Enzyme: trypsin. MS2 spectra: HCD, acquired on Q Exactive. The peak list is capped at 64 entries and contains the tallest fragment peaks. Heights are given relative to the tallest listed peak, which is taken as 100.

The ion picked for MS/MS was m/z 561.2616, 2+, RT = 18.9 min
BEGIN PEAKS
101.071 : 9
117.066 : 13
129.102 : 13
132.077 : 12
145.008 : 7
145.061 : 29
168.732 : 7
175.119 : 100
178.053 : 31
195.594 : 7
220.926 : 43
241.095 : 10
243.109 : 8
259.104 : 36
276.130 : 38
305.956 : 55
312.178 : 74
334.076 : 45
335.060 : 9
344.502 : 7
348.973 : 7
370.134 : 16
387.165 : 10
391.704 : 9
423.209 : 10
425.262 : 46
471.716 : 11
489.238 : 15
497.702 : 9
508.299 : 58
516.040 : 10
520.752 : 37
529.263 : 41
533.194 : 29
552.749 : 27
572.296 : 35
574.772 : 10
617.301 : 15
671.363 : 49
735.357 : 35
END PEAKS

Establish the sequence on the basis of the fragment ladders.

Since the precursor at m/z 561.2616 has charge 2+, its neutral mass is 1120.509 Da.

y ladder, read from the C-terminal end, beginning with water plus a proton (19.018):
y1 175.119: +156.101 = R
y2 312.178: +137.059 = H
y3 425.262: +113.084 = L/I
y4 572.296: +147.034 = M(+15.99)
y5 735.357: +163.061 = Y
MH+ exceeds the last y ion by 386.16, corresponding to residues left unassigned

b ions, from the N-terminus, starting at a proton (1.007):
b2 145.061: +144.054 = a gap, perhaps G + S
b3 259.104: +114.043 = N
b4 387.165: +128.061 = Q

These singly charged ions give only part of the sequence: <gap 144.054>NQYM(ox)LHR. Any L could be I.

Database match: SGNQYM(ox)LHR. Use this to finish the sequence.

144.054 = SG (calculated 144.053)
Its calculated mass is 1120.508 Da, and the precursor gives 1120.509.

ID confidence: 99%
Matched peaks: immonium Q at 101.071; a2 at 117.066; b2 at 145.061; y1 at 175.119; b3-H2O at 241.095; internal NQ at 243.109; b3 at 259.104; y2 at 312.178; b4-NH3 at 370.134; b4 at 387.165; y3 at 425.262; y7^2 at 489.238; y4-CH4SO at 508.299; precursor-CH4SO^2 at 529.263; b5-NH3 at 533.194; precursor-NH3^2 at 552.749; y4 at 572.296; y5-CH4SO at 671.363; y5 at 735.357